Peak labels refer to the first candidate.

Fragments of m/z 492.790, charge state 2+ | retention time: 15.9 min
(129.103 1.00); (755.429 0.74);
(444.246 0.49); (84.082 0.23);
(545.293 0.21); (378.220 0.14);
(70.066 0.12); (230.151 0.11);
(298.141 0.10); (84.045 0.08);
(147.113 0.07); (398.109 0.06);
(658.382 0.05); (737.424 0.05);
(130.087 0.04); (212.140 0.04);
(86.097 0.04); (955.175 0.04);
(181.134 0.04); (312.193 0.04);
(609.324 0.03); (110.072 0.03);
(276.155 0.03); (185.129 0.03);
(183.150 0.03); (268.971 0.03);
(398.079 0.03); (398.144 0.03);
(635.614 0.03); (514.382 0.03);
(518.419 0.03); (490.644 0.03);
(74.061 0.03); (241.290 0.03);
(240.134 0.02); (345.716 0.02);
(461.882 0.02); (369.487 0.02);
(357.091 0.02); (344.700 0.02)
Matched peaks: y1 +K = 147.113; y2 +E = 276.155; y4 +PA = 444.246; y5 +T = 545.293; y6 +L = 658.382; y7 +P = 755.429; y7 2+ = 378.220; b2 +TK = 230.151; y1-H2O = 129.103; y1-NH3 = 130.087; y7-H2O = 737.424; b2-H2O = 212.140; a1 = 74.061; internal PAE = 298.141; internal PLT = 312.193; internal PLTPAE = 609.324; imm(P) = 70.066; imm(E-H2O) = 84.045; imm(K-NH3) = 84.082; imm(L/I) = 86.097
Top candidate: TKPLTPAEK
Confidence: 99%
Modifications: none
Elemental formula: C44H77N11O14
Share of listed intensity explained: 86%
Neutral mass: 983.565 Da
Order not fixed by the main ion series: T1-K2, P6-A7

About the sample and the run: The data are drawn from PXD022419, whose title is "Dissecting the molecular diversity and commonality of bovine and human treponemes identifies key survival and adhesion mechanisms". The sample: organism: Treponema phagedenis; material: cell pellet. The proteins underwent trypsin digestion. Mass spectrometer: Q Exactive.